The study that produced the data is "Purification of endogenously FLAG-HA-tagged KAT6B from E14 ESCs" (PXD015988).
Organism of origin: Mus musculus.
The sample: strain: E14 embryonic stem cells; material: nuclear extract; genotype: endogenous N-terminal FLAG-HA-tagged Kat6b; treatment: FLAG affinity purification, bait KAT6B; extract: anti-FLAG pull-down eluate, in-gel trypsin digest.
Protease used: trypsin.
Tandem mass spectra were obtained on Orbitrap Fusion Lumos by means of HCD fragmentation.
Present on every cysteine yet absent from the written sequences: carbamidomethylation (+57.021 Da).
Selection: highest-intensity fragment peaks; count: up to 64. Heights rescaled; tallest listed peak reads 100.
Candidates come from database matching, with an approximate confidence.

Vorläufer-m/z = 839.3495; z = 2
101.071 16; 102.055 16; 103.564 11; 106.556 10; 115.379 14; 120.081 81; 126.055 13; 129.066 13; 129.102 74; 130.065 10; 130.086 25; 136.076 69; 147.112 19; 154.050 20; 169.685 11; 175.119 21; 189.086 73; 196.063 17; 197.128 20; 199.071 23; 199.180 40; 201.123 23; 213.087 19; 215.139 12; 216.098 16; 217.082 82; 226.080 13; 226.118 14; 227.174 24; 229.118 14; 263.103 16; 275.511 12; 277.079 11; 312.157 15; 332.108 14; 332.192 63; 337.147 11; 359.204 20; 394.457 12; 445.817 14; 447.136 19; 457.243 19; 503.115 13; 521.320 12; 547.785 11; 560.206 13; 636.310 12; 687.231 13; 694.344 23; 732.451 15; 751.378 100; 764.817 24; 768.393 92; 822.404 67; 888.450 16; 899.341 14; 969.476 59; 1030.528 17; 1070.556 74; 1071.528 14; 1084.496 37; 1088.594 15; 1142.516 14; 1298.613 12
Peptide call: SEDDFDFAGSFQGQK - 90%
Precursor mass error: -6.6 ppm
Share of listed intensity explained: 49%
Source protein: CCAAT/enhancer-binding protein zeta (Cebpz, P53569)
Organism: Mus musculus
Neutral mass: 1676.684 Da
Residues whose order the peaks leave open: S1-E2, S10-Q12, G13-Q14
Ion assignments: 101.071 imm(Q), 102.055 imm(E), 120.081 imm(F), 129.066 int AG, 129.102 y1-H2O+, 130.086 y1-NH3+, 147.112 y1+, 189.086 a2+, 199.071 b2-H2O+, 216.098 int AGS, 217.082 b2+, 263.103 int DF, 332.108 b3+, 332.192 y3+, 447.136 b4+, 694.344 y6+, 751.378 y7+, 822.404 y8+, 969.476 y9+, 1084.496 y10+